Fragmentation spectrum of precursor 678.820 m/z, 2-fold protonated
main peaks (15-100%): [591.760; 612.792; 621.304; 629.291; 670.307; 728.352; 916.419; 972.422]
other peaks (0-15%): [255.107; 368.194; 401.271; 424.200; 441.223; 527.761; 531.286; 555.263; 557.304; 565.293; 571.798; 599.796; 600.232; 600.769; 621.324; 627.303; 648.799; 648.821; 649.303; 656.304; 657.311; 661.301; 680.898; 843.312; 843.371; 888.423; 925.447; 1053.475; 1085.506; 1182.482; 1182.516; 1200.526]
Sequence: DRLEDTWHER
P(correct): 99%
Other possibilities: none in contention
Chemical formula: C57H85N19O20 | Calculated monoisotopic mass: 1355.6218 Da | Bonds covered: 9 of 9 | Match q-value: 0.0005
Fragment annotation: [(255.107, "b2-NH3"), (368.194, "b3-NH3"), (424.200, "y3-NH3"), (441.223, "y3"), (591.760, "b9 2+"), (612.792, "y9-NH3 2+"), (621.304, "y9 2+"), (627.303, "y4"), (629.291, "b5"), (670.307, "precursor-NH3 2+"), (728.352, "y5"), (843.371, "y6"), (888.423, "a7"), (916.419, "b7"), (972.422, "y7"), (1053.475, "b8"), (1085.506, "y8"), (1182.516, "b9")]

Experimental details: In terms of species, the sample is from Adineta vaga. Bdelloid rotifer Adineta vaga was exposed to X-ray radiation and its soluble proteome was compared with non-irradiated animals at several times after irradiation. The aim was to find proteins induced by ionizing radiation, such as a horizontally acquired DNA ligase. Sample conditions: material: whole animal soluble protein extract. Digestion protease: trypsin. Acquisition was done on timsTOF Pro.